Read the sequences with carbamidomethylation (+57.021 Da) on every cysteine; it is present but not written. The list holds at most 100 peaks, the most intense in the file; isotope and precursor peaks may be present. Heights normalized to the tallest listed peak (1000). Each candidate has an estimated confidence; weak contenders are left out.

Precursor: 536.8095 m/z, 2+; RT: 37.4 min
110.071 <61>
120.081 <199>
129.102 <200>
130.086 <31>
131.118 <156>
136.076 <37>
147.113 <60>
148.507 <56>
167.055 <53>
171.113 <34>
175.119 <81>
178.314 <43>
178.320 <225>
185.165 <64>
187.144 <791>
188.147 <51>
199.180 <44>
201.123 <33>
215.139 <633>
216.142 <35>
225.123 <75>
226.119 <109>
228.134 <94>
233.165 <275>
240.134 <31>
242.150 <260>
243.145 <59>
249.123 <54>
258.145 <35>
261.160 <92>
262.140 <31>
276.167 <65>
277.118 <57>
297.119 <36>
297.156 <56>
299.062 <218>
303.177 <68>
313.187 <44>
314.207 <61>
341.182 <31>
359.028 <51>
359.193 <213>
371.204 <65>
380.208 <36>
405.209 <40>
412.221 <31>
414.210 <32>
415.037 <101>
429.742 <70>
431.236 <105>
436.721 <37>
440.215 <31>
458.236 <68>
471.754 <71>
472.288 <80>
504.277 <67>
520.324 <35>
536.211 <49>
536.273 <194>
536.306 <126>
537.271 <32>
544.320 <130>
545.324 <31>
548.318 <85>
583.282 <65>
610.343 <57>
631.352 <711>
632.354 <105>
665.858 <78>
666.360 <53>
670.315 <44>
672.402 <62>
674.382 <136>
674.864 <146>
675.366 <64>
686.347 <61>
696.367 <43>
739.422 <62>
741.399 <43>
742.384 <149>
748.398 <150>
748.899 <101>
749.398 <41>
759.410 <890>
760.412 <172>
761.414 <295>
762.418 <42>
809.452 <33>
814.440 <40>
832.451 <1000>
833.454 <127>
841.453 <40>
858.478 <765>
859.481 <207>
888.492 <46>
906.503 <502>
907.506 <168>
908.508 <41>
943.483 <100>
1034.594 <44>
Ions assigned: 175.12 y1, 303.18 y2, 431.24 y3, 544.32 y4, 631.35 y5, 759.41 y6, 380.21 y6++, 858.48 y7, 429.74 y7++, 215.14 b2, 314.21 b3, 414.21 y3-NH3, 741.40 y6-H2O, 742.38 y6-NH3, 371.20 y6-H2O++, 841.45 y7-NH3, 187.14 a2, 188.15 a2 isotope, 216.14 b2 isotope, 545.32 y4 isotope, 632.35 y5 isotope, 760.41 y6 isotope, 859.48 y7 isotope
ID: TLVQSLQQR (almost certain)
PTMs: none | Calculated mass: 1071.6037 Da | Measured neutral mass: 1071.604 Da | Residues whose order the peaks leave open: T1-L2
Likely also present: LQASGLVETR [z=2] - 242.15 b2, 276.17 y2, 313.19 b3, 405.21 y3, 504.28 y4, 674.38 y6, 761.41 y7, 832.45 y8

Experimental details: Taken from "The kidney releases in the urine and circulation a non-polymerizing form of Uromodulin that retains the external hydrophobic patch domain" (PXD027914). Experimental condition: organism: Homo sapiens; method: Orbitrap Fusion Lumos, trypsin digest, EThcD. Proteins were cut into peptides with trypsin. Fragmentation | HCD.